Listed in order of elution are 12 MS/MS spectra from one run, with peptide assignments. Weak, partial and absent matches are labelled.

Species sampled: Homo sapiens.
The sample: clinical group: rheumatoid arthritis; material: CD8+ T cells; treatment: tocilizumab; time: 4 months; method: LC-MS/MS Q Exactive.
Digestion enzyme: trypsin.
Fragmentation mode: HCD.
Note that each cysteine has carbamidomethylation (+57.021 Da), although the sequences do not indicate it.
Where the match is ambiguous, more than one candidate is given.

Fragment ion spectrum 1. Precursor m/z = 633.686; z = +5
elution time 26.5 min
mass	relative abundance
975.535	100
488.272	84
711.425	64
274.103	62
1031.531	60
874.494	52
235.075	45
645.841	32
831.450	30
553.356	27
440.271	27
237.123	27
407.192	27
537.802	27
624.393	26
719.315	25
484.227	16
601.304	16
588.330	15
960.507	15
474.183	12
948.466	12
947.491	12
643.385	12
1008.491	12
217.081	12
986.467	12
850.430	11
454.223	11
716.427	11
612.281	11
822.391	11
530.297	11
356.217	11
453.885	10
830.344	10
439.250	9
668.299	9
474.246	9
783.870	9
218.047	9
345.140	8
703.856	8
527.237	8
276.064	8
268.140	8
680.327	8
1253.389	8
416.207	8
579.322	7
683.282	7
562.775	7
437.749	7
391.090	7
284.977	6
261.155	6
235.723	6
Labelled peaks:
| m/z | ion |
|---|---|
| 975.535 | y8 |
| 488.272 | y8++ |
| 711.425 | y6 |
| 274.103 | b3 |
| 874.494 | y7 |
| 645.841 | y11++ |
| 553.356 | y4 |
| 440.271 | y3 |
| 407.192 | internal-PPPD |
| 537.802 | y9++ |
| 624.393 | y5 |
| 588.330 | y10++ |
| 474.183 | b5 |
| 217.081 | internal-ES |
| 986.467 | y17++ |
| 356.217 | y6++ |
| 345.140 | b4 |
| 276.064 | internal-DC |
| 416.207 | internal-MQR |
| 579.322 | y10-H2O++ |
| 437.749 | y7++ |
| 391.090 | internal-DCD |
Sequence: TGDAESSEMQRPPPDCDDTVTYSALHKR selected as M+1 - 90%

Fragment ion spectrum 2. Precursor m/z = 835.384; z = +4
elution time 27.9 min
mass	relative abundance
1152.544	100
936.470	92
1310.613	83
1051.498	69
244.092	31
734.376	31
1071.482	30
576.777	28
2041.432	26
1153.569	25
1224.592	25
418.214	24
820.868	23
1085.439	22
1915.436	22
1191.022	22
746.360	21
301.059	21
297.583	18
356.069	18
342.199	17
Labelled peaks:
| m/z | ion |
|---|---|
| 1152.544 | y10 |
| 936.470 | y8 |
| 1310.613 | y12 |
| 1051.498 | y9 |
| 244.092 | internal-EN |
| 734.376 | y6 |
| 576.777 | y10++ |
| 418.214 | y7++ |
| 342.199 | b3 |
Sequence: LLDENENLQEKEGGEAEESATDTTSETNKR selected as M+1 - 60%; else none of these - 40%

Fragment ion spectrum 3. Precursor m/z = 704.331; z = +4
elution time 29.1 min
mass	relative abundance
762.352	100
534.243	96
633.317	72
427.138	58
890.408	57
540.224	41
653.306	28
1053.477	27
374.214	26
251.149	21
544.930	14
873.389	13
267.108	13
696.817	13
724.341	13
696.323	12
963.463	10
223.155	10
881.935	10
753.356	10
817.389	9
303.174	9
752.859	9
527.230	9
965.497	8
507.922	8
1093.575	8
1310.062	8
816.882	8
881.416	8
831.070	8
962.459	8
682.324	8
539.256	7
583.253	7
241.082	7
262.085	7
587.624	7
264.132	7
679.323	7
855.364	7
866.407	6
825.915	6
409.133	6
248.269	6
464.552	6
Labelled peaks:
| m/z | ion |
|---|---|
| 762.352 | y6 |
| 534.243 | y4 |
| 633.317 | y5 |
| 427.138 | b3 |
| 890.408 | y7 |
| 540.224 | b4 |
| 653.306 | b5 |
| 1053.477 | y8 |
| 374.214 | y3 |
| 251.149 | internal-HL |
| 544.930 | b14+++ |
| 873.389 | y7-NH3 |
| 267.108 | internal-EH |
| 724.341 | b6 |
| 696.323 | b12++ |
| 223.155 | internal-HL-CO |
| 753.356 | b13++ M+1 |
| 817.389 | b14++ M+1 |
| 303.174 | y2 |
| 752.859 | b13++ |
| 816.882 | b14++ |
| 962.459 | b16++ |
| 262.085 | a2 |
| 587.624 | b15+++ |
| 409.133 | b3-H2O |
| 464.552 | b12+++ |
Sequence: CEHLLASAKDEHLQQYQEVCAQR selected as M+1 - 90%

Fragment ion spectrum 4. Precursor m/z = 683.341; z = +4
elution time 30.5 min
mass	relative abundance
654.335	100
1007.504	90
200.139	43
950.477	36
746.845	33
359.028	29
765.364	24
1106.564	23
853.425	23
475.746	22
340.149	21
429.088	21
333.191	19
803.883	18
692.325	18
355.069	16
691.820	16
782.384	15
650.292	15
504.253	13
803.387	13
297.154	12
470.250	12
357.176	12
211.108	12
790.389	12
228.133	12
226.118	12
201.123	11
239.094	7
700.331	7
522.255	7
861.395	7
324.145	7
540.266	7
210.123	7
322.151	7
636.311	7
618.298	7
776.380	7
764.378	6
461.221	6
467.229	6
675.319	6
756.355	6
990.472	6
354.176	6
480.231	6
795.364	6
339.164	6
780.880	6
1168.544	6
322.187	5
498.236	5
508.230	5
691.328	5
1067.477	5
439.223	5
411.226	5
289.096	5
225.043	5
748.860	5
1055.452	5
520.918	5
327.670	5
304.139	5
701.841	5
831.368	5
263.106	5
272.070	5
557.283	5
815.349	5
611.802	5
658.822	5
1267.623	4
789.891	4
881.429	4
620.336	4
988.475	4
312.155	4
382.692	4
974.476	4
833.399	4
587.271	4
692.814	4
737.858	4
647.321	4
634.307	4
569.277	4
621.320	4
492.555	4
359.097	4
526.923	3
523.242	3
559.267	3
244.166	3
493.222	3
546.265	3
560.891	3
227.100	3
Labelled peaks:
| m/z | ion |
|---|---|
| 654.335 | y5 |
| 1007.504 | y9 |
| 200.139 | a2 |
| 950.477 | y8 |
| 746.845 | b13-H2O++ |
| 765.364 | y6-NH3 |
| 1106.564 | y10 |
| 853.425 | y7 |
| 475.746 | y8++ |
| 340.149 | b3-NH3 |
| 333.191 | y2 |
| 803.883 | b14-NH3++ |
| 692.325 | b12++ M+1 |
| 691.820 | b12++ |
| 782.384 | y6 |
| 504.253 | y9++ |
| 803.387 | b14-H2O++ |
| 297.154 | internal-PAQ |
| 470.250 | y3 |
| 357.176 | b3 |
| 211.108 | b2-NH3 |
| 228.133 | b2 |
| 226.118 | internal-QP |
| 201.123 | internal-VT |
| 324.145 | internal-HW |
| 540.266 | b5-NH3 |
| 210.123 | b2-H2O |
| 322.151 | internal-PSH |
| 636.311 | y5-H2O |
| 618.298 | internal-PAQPSH |
| 776.380 | b7-NH3 |
| 764.378 | y6-H2O |
| 467.229 | y8-NH3++ |
| 990.472 | y9-NH3 |
| 354.176 | internal-GPAQ |
| 339.164 | b3-H2O |
| 508.230 | internal-PSHW |
| 439.223 | b4-NH3 |
| 289.096 | internal-CQ |
| 327.670 | y5++ |
| 304.139 | internal-PSH-H2O |
| 557.283 | b5 |
| 611.802 | b11++ |
| 881.429 | b16-H2O++ |
| 382.692 | y6-H2O++ |
| 974.476 | b18++ |
| 546.265 | y14+++ |
Sequence: QVEVTVHKGDECQLVGPAQPSHWK selected as M+1 - 90%

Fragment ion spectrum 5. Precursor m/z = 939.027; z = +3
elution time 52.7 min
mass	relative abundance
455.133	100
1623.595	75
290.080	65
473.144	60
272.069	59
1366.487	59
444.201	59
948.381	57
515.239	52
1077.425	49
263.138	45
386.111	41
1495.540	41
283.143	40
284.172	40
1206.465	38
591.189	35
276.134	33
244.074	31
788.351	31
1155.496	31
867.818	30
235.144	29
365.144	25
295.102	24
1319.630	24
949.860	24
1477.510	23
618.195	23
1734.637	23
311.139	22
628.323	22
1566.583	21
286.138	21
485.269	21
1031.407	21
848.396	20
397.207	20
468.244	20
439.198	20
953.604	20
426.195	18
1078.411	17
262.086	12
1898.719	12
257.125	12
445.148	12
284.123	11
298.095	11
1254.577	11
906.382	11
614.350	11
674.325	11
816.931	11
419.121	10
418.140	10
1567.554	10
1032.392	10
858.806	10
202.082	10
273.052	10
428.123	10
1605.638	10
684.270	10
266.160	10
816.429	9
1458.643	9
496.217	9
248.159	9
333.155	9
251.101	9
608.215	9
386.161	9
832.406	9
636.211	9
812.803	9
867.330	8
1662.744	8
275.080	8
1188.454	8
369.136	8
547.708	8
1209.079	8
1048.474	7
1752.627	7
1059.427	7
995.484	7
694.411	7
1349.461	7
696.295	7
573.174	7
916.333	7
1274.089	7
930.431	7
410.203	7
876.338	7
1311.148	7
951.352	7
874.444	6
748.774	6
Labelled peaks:
| m/z | ion |
|---|---|
| 1623.595 | y13 |
| 290.080 | b2 |
| 473.144 | b4-H2O |
| 272.069 | b2-H2O |
| 1366.487 | y10 |
| 444.201 | y3 |
| 948.381 | y7 |
| 515.239 | y4 |
| 1077.425 | y8 |
| 263.138 | internal-YV |
| 386.111 | b3-H2O |
| 1495.540 | y11 |
| 283.143 | internal-YF-CO |
| 284.172 | y2 |
| 1206.465 | y9 |
| 276.134 | internal-FQ |
| 788.351 | y6 |
| 867.818 | y14-NH3++ |
| 235.144 | internal-YV-CO |
| 365.144 | internal-NSY |
| 949.860 | y15++ |
| 1477.510 | y11-H2O |
| 1734.637 | y14-NH3 |
| 311.139 | internal-YF |
| 628.323 | y5 |
| 1566.583 | y12 |
| 1031.407 | y16++ |
| 439.198 | internal-YFQ |
| 262.086 | a2 |
| 1898.719 | y15 |
| 257.125 | internal-QGA |
| 298.095 | internal-CH |
| 419.121 | internal-ECE |
| 418.140 | internal-GAEC |
| 202.082 | internal-NS |
| 266.160 | y2-H2O |
| 496.217 | internal-YFQG |
| 333.155 | internal-FQG |
| 251.101 | internal-SY |
| 386.161 | y6-NH3++ |
| 636.211 | b5-H2O |
| 867.330 | y14-H2O++ |
| 275.080 | internal-CN |
| 1188.454 | y9-H2O |
| 1059.427 | y8-H2O |
| 1349.461 | y10-NH3 |
| 410.203 | internal-VYF |
| 876.338 | y14++ |
Sequence: ECNSYVYFQGAECEECCLACHK selected as M+1 - 90%

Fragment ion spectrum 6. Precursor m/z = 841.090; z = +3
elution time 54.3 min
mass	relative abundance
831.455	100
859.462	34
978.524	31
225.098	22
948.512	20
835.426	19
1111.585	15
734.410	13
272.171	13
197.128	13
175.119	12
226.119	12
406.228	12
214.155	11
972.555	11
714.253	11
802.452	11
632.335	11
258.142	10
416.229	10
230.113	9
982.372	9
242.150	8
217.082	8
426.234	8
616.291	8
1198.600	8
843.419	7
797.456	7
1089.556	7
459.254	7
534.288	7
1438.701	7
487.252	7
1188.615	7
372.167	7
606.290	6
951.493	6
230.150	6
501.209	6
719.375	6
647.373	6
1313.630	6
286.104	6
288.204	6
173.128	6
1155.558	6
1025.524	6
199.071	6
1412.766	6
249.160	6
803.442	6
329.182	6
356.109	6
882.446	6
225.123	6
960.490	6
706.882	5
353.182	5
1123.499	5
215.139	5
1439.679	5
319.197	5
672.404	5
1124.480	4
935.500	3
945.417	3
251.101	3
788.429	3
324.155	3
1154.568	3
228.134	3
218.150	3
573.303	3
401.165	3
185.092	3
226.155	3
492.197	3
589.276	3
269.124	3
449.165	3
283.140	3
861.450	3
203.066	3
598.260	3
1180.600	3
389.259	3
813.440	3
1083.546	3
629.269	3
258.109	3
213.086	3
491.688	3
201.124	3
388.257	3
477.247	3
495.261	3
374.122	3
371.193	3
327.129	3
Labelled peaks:
| m/z | ion |
|---|---|
| 831.455 | y8 |
| 978.524 | y9 |
| 948.512 | b9 |
| 835.426 | b8 |
| 1111.585 | b10 |
| 734.410 | y7 |
| 406.228 | y4 |
| 416.229 | y8++ |
| 426.234 | internal-PSLQ |
| 1198.600 | b11 |
| 843.419 | y15++ |
| 1089.556 | y10-NH3 |
| 534.288 | y5 |
| 606.290 | internal-PQGPPE |
| 230.150 | b2 |
| 647.373 | y6 |
| 1313.630 | b12 |
| 329.182 | internal-SLQ |
| 319.197 | y3 |
| 324.155 | internal-PPE |
| 228.134 | b4++ |
| 218.150 | y2 |
| 283.140 | internal-PQG |
| 1180.600 | b11-H2O |
| 813.440 | y8-H2O |
| 201.124 | y2-NH3 |
| 477.247 | internal-PQGPP |
| 495.261 | b5-NH3 |
Sequence: KTPQGPPEIYSDTQFPSLQSTAK selected as M+1 - 90%

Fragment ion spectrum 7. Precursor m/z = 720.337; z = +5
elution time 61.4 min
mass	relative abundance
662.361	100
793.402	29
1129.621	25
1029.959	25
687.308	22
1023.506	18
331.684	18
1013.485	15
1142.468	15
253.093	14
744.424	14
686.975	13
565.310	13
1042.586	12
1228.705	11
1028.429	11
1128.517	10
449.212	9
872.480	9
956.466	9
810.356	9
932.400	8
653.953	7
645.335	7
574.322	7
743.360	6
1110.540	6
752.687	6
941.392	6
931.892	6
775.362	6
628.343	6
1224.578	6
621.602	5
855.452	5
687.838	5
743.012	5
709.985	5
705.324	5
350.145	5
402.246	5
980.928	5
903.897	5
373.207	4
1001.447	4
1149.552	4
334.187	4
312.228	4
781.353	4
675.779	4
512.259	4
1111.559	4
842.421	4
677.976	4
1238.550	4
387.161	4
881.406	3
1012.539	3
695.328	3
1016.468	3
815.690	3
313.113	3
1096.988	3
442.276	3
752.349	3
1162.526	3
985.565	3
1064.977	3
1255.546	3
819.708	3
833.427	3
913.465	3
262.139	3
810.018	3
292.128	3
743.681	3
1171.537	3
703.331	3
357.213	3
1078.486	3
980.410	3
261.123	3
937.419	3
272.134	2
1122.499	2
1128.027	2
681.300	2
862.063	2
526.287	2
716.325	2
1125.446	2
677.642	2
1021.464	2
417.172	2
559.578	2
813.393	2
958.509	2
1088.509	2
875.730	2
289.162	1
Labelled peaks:
| m/z | ion |
|---|---|
| 662.361 | y5 |
| 793.402 | y6 |
| 1029.959 | b18++ |
| 687.308 | b18+++ M+1 |
| 331.684 | y5++ |
| 1013.485 | y8 |
| 253.093 | internal-HD |
| 686.975 | b18+++ |
| 565.310 | y4 |
| 449.212 | b4 |
| 956.466 | y7 |
| 645.335 | b6 |
| 752.687 | b20+++ M+1 |
| 350.145 | internal-PHD |
| 402.246 | y3 |
| 1001.447 | b17++ |
| 334.187 | b3 |
| 781.353 | b21+++ |
| 1238.550 | y10-NH3 |
| 387.161 | internal-RDD |
| 752.349 | b20+++ |
| 1162.526 | b21-H2O++ |
| 1171.537 | b21++ |
| 1078.486 | b19++ |
| 261.123 | internal-PY |
| 272.134 | y2-NH3 |
| 1128.027 | b20++ |
| 862.063 | b23+++ |
| 813.393 | b14-NH3++ |
| 289.162 | y2 |
Sequence: VPHDPVALEEHFRDDDEGPVSNQGYMPYLNR selected as M+1 - 90%
Likely also present: VLVSGLQGLGAEVAK (2+, m/z 720.92): b3 312.228, y6 574.322, y8 744.424, y9 872.480, y10 985.565, y11 1042.586, y12 1129.621

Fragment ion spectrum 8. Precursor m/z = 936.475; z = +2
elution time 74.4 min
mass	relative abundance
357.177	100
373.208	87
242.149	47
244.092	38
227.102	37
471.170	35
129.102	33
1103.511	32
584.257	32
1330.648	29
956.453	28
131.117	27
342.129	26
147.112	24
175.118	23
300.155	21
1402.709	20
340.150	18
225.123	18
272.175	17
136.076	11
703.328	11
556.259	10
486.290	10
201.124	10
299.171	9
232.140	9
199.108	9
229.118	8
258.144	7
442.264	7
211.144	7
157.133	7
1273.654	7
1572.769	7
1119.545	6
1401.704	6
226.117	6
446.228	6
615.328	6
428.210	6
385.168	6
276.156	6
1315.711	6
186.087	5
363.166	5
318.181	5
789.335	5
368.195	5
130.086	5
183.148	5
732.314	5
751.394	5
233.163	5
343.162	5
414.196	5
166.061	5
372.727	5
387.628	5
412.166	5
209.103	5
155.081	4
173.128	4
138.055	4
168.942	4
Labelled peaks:
| m/z | ion |
|---|---|
| 357.177 | b3 |
| 373.208 | y3 |
| 242.149 | b2 |
| 244.092 | internal-QD |
| 227.102 | internal-PE |
| 471.170 | internal-PEDE |
| 129.102 | y1-H2O |
| 1103.511 | y9 |
| 584.257 | internal-PEDEI |
| 1330.648 | y12 |
| 956.453 | y8 |
| 342.129 | internal-PED |
| 147.112 | y1 |
| 300.155 | internal-DLA |
| 1402.709 | y13 M+1 |
| 340.150 | b3-NH3 |
| 225.123 | b2-NH3 |
| 486.290 | y4 |
| 201.124 | internal-DL-CO |
| 299.171 | internal-LAGG |
| 199.108 | internal-PE-CO |
| 229.118 | internal-DL |
| 258.144 | y2-H2O |
| 211.144 | internal-IP |
| 1401.704 | y13 |
| 615.328 | y5 |
| 428.210 | internal-QDLA |
| 276.156 | y2 |
| 186.087 | internal-AGG |
| 318.181 | internal-GIF |
| 130.086 | y1-NH3 |
| 183.148 | internal-IP-CO |
| 751.394 | b8-NH3 |
Sequence: LQDLAGGIFPEDEIPEK selected as M+1 - 90%

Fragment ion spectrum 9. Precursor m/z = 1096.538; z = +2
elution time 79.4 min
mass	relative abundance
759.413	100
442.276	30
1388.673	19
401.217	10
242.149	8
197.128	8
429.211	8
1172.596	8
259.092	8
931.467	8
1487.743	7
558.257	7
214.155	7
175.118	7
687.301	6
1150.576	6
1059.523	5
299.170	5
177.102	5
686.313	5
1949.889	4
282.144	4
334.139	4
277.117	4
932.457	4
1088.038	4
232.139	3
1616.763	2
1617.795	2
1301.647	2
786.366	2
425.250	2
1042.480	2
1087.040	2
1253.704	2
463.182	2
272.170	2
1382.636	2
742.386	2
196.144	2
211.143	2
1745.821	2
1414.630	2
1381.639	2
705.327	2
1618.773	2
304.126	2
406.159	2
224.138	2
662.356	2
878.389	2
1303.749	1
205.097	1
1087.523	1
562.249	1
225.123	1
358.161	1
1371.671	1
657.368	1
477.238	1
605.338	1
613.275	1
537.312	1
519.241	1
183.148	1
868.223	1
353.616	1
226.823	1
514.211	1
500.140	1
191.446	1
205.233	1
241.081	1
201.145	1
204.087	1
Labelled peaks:
| m/z | ion |
|---|---|
| 759.413 | y7 |
| 442.276 | y4 |
| 1388.673 | y13 |
| 242.149 | b2 |
| 429.211 | b4-NH3 |
| 1172.596 | y11 |
| 259.092 | internal-EE |
| 931.467 | y9 |
| 1487.743 | y14 |
| 558.257 | b5-NH3 |
| 214.155 | a2 |
| 175.118 | y1 |
| 687.301 | b6-NH3 |
| 1059.523 | y10 |
| 299.170 | b3 |
| 177.102 | internal-GF-CO |
| 686.313 | b6-H2O |
| 282.144 | b3-NH3 |
| 334.139 | internal-GFE |
| 277.117 | internal-FE |
| 232.139 | y2 |
| 1301.647 | y12 |
| 786.366 | b7-NH3 |
| 425.250 | y4-NH3 |
| 1042.480 | y10-NH3 |
| 1087.040 | prec-H2O++ |
| 463.182 | internal-GFEE |
| 742.386 | y7-NH3 |
| 211.143 | internal-PL |
| 1745.821 | y16 |
| 1414.630 | b13-H2O |
| 406.159 | internal-FEE |
| 224.138 | b2-H2O |
| 662.356 | y6 |
| 205.097 | internal-GF |
| 1087.523 | prec-NH3++ |
| 225.123 | b2-NH3 |
| 358.161 | internal-EEV |
| 605.338 | y5 |
| 183.148 | internal-PL-CO |
| 241.081 | internal-EE-H2O |
Sequence: QLGFEEVSELQGDPGYPLGR selected as M+1 - 90%

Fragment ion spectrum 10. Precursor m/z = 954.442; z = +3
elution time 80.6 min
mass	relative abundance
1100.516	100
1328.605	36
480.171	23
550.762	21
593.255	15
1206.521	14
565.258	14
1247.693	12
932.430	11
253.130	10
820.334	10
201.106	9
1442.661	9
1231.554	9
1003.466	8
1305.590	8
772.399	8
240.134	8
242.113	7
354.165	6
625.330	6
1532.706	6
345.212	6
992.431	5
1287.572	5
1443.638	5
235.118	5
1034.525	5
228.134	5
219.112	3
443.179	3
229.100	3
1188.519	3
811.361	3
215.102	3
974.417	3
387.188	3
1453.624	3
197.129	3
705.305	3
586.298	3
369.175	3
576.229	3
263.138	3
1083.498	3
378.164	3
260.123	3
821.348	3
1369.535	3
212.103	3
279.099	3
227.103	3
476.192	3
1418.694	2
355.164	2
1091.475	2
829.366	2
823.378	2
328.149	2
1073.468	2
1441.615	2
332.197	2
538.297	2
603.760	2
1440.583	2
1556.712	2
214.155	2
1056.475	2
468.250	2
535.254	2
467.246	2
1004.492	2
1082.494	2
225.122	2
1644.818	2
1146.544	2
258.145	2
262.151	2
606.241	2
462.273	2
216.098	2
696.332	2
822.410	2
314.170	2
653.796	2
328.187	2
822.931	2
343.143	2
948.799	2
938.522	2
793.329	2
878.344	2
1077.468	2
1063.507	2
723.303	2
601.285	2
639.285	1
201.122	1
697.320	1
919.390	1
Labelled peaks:
| m/z | ion |
|---|---|
| 1100.516 | y9 |
| 1328.605 | y11 |
| 550.762 | y9++ |
| 1206.521 | b10 |
| 932.430 | y7 |
| 201.106 | internal-PM-CO |
| 1442.661 | y12 |
| 1231.554 | y10 |
| 1003.466 | y8 |
| 1305.590 | b11 |
| 772.399 | y6 |
| 240.134 | b2-H2O |
| 625.330 | y5 |
| 1532.706 | b13 |
| 992.431 | b8 |
| 1287.572 | b11-H2O |
| 228.134 | internal-LN |
| 443.179 | internal-PTED |
| 229.100 | internal-PM |
| 1188.519 | b10-H2O |
| 811.361 | b7-H2O |
| 215.102 | internal-VD |
| 974.417 | b8-H2O |
| 387.188 | b3 |
| 705.305 | internal-PTEDYV |
| 369.175 | b3-H2O |
| 263.138 | internal-YV |
| 1083.498 | y9-NH3 |
| 378.164 | internal-DYV |
| 212.103 | internal-NP |
| 279.099 | internal-DY |
| 227.103 | internal-EP |
| 1418.694 | b12 |
| 1091.475 | b9 |
| 829.366 | b7 |
| 328.149 | internal-EPT |
| 1073.468 | b9-H2O |
| 603.760 | b10++ |
| 1082.494 | y9-H2O |
| 258.145 | b2 |
| 262.151 | y2 |
| 606.241 | internal-PTEDY |
| 462.273 | y4 |
| 696.332 | b6-H2O |
| 314.170 | internal-VDV |
| 328.187 | internal-DVL |
| 343.143 | internal-NPM |
| 201.122 | internal-TV |
Sequence: EKEPTEDYVDVLNPMPACFYTVSR selected as M+1 - 90%

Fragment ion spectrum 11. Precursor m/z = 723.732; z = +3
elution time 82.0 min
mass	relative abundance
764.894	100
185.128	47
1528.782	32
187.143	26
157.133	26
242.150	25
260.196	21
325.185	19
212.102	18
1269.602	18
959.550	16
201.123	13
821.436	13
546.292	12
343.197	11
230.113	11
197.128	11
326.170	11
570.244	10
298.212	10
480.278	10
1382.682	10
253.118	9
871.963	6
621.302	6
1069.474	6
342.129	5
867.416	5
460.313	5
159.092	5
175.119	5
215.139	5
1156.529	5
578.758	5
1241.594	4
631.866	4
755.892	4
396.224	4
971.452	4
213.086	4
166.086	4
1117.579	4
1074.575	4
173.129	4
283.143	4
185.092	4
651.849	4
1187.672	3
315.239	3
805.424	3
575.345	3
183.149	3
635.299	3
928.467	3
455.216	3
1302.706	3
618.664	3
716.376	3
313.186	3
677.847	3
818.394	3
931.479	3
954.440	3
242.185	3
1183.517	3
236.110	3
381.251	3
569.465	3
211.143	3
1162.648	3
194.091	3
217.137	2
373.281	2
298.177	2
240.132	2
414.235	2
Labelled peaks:
| m/z | ion |
|---|---|
| 764.894 | y13++ |
| 185.128 | b2 |
| 1528.782 | y13 |
| 187.143 | y3++ |
| 157.133 | a2 |
| 242.150 | internal-LQ |
| 260.196 | y2 |
| 325.185 | internal-LQT-H2O |
| 212.102 | internal-QT-H2O |
| 959.550 | y8 |
| 201.123 | internal-SL |
| 821.436 | y14++ |
| 343.197 | internal-LQT |
| 230.113 | internal-QT |
| 197.128 | internal-TI-H2O |
| 570.244 | internal-PEDLD |
| 298.212 | b3 |
| 480.278 | y8++ |
| 871.963 | y15++ |
| 342.129 | internal-PED |
| 460.313 | y4 |
| 215.139 | internal-TI |
| 755.892 | y13-H2O++ |
| 1074.575 | y9 |
| 173.129 | internal-SL-CO |
| 651.849 | y11++ |
| 1187.672 | y10 |
| 575.345 | y5 |
| 183.149 | internal-IP-CO |
| 455.216 | internal-IPED |
| 716.376 | y12++ |
| 313.186 | internal-ALQ |
| 242.185 | y2-H2O |
| 211.143 | internal-IP |
| 373.281 | y3 |
| 414.235 | internal-ALQT |
Sequence: LALQTIPEDLDLRDDSLLK selected as M+1 - 90%

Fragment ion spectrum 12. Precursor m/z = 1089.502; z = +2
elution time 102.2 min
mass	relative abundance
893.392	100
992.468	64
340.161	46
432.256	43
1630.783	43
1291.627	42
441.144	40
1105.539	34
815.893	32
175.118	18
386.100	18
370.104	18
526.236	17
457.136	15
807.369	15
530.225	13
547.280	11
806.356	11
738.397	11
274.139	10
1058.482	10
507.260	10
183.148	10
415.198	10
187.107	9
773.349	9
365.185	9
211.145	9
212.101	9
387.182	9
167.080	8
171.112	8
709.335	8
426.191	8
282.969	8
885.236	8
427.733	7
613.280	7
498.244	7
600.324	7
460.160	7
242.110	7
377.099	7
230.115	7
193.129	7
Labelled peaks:
| m/z | ion |
|---|---|
| 893.392 | y9 |
| 992.468 | y10 |
| 340.161 | internal-PGGQ |
| 432.256 | y4 |
| 1291.627 | y12 |
| 1105.539 | y11 |
| 815.893 | y16++ |
| 175.118 | y1 |
| 526.236 | internal-PGGQW |
| 807.369 | y16-NH3++ |
| 547.280 | y5 |
| 806.356 | y8 |
| 274.139 | internal-SVS |
| 187.107 | internal-SV |
| 212.101 | internal-PGG |
Sequence: CLSVSPGGQWLVSGSDDGSLR selected as M+1 - 90%